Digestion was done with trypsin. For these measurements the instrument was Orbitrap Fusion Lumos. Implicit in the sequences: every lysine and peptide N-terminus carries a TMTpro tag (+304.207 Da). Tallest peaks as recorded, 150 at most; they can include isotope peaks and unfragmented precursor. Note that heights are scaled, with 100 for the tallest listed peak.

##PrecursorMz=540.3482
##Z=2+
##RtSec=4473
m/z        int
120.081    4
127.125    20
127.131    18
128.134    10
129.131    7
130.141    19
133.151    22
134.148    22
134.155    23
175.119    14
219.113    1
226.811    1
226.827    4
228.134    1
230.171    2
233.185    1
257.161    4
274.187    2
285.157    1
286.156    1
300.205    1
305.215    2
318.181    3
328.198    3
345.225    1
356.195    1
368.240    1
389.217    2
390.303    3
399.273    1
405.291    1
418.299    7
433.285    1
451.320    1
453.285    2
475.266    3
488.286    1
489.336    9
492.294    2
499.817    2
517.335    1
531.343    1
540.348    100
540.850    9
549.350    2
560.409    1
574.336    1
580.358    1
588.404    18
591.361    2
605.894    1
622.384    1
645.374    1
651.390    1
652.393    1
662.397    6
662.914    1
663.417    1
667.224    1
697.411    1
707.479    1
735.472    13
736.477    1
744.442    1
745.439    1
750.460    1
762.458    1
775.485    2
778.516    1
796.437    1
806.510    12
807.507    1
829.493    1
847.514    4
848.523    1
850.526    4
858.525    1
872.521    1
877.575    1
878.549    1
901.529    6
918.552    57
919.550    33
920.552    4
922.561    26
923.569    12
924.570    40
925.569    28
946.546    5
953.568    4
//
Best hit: LAVFAVR (confident, 99%)
Calculated mass: 1078.6824 Da | Share of listed intensity explained: 58% | Bonds covered: 6 of 6 | Precursor neutral mass: 1078.682 Da | Order not fixed by the main ion series: none
Fragment matches:
175.12  y1
274.19  y2
345.23  y3
492.29  y4
591.36  y5
662.40  y6
418.30  b1
489.34  b2
588.40  b3
735.47  b4
806.51  b5
257.16  y2-NH3
328.20  y3-NH3
475.27  y4-NH3
574.34  y5-NH3
645.37  y6-NH3
390.30  a1
560.41  a3
707.48  a4
778.52  a5
531.34  precursor-H2O²⁺
540.35  precursor²⁺
318.18  internal-AVF
389.22  internal-AVFA
120.08  imm F
305.22  cleaved tag
127.13  reporter
127.13  reporter
128.13  reporter
129.13  reporter
130.14  reporter
133.15  reporter
134.15  reporter
134.16  reporter
540.85  precursor²⁺ iso1
736.48  b4 iso1
807.51  b5 iso1